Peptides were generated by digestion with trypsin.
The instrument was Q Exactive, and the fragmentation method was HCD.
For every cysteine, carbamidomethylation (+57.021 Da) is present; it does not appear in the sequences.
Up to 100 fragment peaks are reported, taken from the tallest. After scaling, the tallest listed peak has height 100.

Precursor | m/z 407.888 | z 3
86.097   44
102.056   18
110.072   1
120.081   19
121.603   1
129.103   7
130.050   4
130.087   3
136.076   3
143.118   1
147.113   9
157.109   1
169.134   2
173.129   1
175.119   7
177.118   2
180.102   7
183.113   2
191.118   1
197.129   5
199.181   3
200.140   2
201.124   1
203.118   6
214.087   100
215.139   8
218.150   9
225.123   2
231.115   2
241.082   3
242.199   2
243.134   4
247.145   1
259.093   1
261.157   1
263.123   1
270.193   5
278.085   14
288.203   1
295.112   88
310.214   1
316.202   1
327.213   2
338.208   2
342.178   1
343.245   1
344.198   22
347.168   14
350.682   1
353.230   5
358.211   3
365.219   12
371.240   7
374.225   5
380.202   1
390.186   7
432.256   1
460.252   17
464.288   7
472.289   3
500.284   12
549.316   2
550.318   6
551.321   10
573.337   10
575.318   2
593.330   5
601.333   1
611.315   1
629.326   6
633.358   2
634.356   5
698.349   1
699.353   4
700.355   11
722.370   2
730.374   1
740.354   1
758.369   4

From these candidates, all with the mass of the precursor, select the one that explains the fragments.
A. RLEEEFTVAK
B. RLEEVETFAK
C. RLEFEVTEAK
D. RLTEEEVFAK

Best fit: D

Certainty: 99%
Peak annotations: 86.097 [immonium L/I], 102.056 [immonium E], 120.081 [immonium F], 129.103 [y1-H2O], 130.087 [y1-NH3], 147.113 [y1], 177.118 [b3-H2O++], 183.113 [y3++], 200.140 [y2-H2O], 201.124 [y2-NH3], 218.150 [y2], 242.199 [a2], 270.193 [b2], 343.245 [a3], 353.230 [b3-H2O], 365.219 [y3], 371.240 [b3], 464.288 [y4], 472.289 [a4], 500.284 [b4], 575.318 [y5-H2O], 593.330 [y5], 601.333 [a5], 611.315 [b5-H2O], 629.326 [b5], 722.370 [y6], 730.374 [a6], 740.354 [b6-H2O], 758.369 [b6]